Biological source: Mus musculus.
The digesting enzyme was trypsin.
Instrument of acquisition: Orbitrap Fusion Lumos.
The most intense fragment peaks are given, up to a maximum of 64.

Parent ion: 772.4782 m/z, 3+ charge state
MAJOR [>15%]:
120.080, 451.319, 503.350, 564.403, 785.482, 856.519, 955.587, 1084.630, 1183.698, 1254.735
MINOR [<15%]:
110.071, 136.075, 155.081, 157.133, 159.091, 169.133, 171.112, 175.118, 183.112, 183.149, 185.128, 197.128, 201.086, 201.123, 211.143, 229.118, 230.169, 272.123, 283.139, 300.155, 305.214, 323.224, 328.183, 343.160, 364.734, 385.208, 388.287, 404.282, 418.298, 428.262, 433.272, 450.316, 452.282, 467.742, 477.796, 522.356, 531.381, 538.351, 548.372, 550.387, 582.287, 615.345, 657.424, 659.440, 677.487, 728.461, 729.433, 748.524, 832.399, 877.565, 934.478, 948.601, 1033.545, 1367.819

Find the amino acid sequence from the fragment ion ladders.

Taking the precursor at m/z 772.4782 with its charge of 3+, we get a neutral mass of 2314.413 Da.

With water plus a proton (19.018) as the starting point, the y ladder from the C-terminus reads:
y1 451.319: +432.301 = K(+304.21)
y2 564.403: +113.084 = L/I
y3 677.487: +113.084 = L/I
y4 748.524: +71.037 = A
y5 877.565: +129.041 = E
y6 948.601: +71.036 = A
What remains between the final y ion and the whole peptide (MH+)? 1366.82 = a stretch that the mass alone does not identify

b ladder, starting at 1.007 for a proton, read from the N-terminus:
b1 404.282: +403.275 = V with the terminal +304.21
b2 503.350: +99.068 = V
b4 657.424: +154.074 = a gap (could be G + P, in either order)
b5 728.461: +71.037 = A
b6 785.482: +57.021 = G
b7 856.519: +71.037 = A
b8 955.587: +99.068 = V
b9 1084.630: +129.043 = E
b10 1183.698: +99.068 = V
b11 1254.735: +71.037 = A
b12 1367.819: +113.084 = L/I

So far the sequence reads [TMTpro]-VV(154.074 Da)AGAVEVALAEALLK[TMTpro], with masses in place of the unread parts. L = Leu or Ile.

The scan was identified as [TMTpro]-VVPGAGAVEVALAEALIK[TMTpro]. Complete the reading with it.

154.074 = PG (calculated 154.074)
Whole peptide: calculated 2314.412 Da, measured 2314.413.

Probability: 99%
Explained peaks: y1 +K[TMTpro] = 451.319 | y2 +I = 564.403 | y3 +L = 677.487 | y4 +A = 748.524 | y5 +E = 877.565 | y6 +A = 948.601 | b1 +[TMTpro]-V = 404.282 | b2 +V = 503.350 | b4 +PG = 657.424 | b5 +A = 728.461 | b6 +G = 785.482 | b7 +A = 856.519 | b8 +V = 955.587 | b9 +E = 1084.630 | b10 +V = 1183.698 | b11 +A = 1254.735 | b12 +L = 1367.819 | int. PG = 155.081 | int. AL-CO = 157.133 | int. VP-CO = 169.133 | int. AV = 171.112 | int. AL = 185.128 | int. VP = 197.128 | int. AE = 201.086 | int. VE-CO = 201.123 | int. VE = 229.118 | int. AEA = 272.123 | int. PGAG = 283.139 | int. AVE = 300.155 | int. ALAE = 385.208 | whole tag = 305.214